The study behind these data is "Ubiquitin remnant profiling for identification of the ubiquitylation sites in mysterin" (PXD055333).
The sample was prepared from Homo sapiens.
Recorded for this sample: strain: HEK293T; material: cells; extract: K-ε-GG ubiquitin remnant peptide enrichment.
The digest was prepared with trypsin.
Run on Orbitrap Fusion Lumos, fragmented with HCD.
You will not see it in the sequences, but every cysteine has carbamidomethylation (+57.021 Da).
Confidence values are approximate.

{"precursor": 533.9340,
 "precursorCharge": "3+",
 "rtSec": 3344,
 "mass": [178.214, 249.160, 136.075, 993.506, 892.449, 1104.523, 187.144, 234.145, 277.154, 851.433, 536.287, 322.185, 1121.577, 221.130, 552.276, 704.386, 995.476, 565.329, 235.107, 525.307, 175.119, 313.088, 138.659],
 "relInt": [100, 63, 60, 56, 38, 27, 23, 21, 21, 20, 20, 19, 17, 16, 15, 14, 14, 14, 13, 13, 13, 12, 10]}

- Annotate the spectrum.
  [(249.160, "a2+"), (136.075, "imm(Y)"), (993.506, "y8+"), (892.449, "y7+"), (1104.523, "y9-NH3+"), (234.145, "y2+"), (277.154, "b2+"), (1121.577, "y9+"), (552.276, "y9-H2O++"), (704.386, "y5+"), (235.107, "YA internal")]

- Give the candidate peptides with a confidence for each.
  LYAMQTGMK[+114.0429]IDSK
How sure: 98%

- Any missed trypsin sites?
  Missed sites: 0.